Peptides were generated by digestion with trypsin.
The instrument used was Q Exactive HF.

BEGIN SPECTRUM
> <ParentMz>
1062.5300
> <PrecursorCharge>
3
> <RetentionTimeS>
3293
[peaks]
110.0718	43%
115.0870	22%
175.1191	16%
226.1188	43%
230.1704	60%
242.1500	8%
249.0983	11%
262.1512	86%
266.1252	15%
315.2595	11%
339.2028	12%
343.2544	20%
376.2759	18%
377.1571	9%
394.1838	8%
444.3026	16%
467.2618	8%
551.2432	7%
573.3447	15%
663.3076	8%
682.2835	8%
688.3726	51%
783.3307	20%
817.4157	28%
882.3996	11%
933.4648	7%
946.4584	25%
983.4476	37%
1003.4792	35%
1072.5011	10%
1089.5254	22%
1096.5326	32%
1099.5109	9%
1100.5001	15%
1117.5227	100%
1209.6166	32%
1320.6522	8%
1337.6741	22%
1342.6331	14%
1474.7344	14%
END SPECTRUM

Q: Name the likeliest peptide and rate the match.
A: (tmt)-LTEDEEGNPQLQQHQLITVTMSSDSR
Assignment confidence: 0.99
Also possible: -

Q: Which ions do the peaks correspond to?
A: imm. H = 110.0718; y1 = 175.1191; int(PQ) = 226.1188; intact tag = 230.1704; int(QL) = 242.1500; y2 = 262.1512; int(QH) = 266.1252; a1 = 315.2595; int(PQL) = 339.2028; b1 = 343.2544; int(QQH) = 394.1838; b2 = 444.3026; int(PQLQ) = 467.2618; y5 = 551.2432; b3 = 573.3447; y6 = 682.2835; b4 = 688.3726; y7 = 783.3307; b5 = 817.4157; y8 = 882.3996; b6 = 946.4584; y9 = 983.4476; b7 = 1003.4792; a8 = 1089.5254; y10 = 1096.5326; b8-H2O = 1099.5109; b8-NH3 = 1100.5001; b8 = 1117.5227; y11 = 1209.6166; y12-NH3 = 1320.6522; y12 = 1337.6741; b10 = 1342.6331; y13 = 1474.7344